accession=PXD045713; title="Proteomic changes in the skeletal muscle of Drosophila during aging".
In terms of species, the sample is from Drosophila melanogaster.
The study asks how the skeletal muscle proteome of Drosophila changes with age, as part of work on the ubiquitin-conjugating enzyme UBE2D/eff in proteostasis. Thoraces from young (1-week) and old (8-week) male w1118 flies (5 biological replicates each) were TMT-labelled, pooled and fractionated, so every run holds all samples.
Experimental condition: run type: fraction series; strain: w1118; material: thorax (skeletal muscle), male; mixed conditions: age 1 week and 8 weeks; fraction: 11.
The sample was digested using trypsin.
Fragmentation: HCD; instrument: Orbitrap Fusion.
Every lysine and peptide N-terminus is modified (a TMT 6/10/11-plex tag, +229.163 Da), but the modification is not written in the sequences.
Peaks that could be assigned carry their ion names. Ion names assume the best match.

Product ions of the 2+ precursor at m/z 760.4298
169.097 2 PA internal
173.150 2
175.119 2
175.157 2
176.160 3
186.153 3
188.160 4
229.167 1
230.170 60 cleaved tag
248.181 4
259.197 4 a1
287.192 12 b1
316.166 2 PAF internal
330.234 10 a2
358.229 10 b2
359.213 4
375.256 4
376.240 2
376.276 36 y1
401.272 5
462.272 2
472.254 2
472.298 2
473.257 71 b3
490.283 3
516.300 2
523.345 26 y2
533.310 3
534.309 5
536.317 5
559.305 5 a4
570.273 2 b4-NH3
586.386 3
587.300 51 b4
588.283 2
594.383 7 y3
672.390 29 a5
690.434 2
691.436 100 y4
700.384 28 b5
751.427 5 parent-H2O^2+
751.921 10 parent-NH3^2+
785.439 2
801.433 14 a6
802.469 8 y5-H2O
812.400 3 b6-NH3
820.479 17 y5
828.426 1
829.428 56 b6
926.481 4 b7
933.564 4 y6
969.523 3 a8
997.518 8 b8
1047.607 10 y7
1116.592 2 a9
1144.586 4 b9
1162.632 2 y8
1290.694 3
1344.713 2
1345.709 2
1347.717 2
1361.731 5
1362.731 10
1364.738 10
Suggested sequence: GADNIEPAFK
Confidence: secure
Calculated monoisotopic mass: 1518.8448 Da
Error: +0.2 ppm
Matched intensity: 85%
Protein match: RE37995p (mIF2, Q8MS23)